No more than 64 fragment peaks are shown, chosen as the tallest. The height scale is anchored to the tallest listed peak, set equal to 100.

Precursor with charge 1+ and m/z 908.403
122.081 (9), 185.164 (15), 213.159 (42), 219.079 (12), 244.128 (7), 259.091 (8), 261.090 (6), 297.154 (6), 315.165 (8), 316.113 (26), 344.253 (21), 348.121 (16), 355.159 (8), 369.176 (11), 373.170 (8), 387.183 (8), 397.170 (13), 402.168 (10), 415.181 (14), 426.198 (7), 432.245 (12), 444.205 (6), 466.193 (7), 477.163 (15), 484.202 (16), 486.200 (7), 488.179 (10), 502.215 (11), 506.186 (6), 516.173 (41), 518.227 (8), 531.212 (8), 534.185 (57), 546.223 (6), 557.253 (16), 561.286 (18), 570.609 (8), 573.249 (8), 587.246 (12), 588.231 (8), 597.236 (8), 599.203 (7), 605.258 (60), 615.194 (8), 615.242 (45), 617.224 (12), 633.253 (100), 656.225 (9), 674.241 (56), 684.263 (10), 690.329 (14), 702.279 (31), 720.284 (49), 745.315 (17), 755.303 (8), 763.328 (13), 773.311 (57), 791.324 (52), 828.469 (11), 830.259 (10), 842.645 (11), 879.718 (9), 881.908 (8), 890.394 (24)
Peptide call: SMEEGVSAV
Probability: 0.99
Cleavages seen: 7 of 8 | Protein: V-type proton ATPase 116 kDa subunit a 3 (TCIRG1, Q13488) | Residues: 340-348 | Precursor neutral mass: 907.396 Da | Order taken from the database: S1-M2
Interpreted peaks:
633.253: b6
605.258: a6
534.185: b5
773.311: b8-H2O
791.324: b8
720.284: b7
615.242: b6-H2O
516.173: b5-H2O
702.279: b7-H2O
316.113: int EEG
890.394: parent-H2O
561.286: y6
348.121: b3
477.163: b4
415.181: int EEGV
690.329: y7
763.328: a8
432.245: y5
219.079: b2
259.091: int EE
315.165: int GVSA
373.170: int EGVS
244.128: int GVS
261.090: int ME

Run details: Experimental condition: organism: Homo sapiens infected with Mycobacterium bovis BCG; strain: THP-1; material: macrophage-like cells (PMA-differentiated); treatment: infection with BCG-GFP; extract: HLA class I-bound peptides (W6/32 immunoprecipitation); fraction: pooled odd HPLC fractions. These peptides were analyzed without prior protease digestion. Spectra were acquired on Orbitrap Fusion Lumos.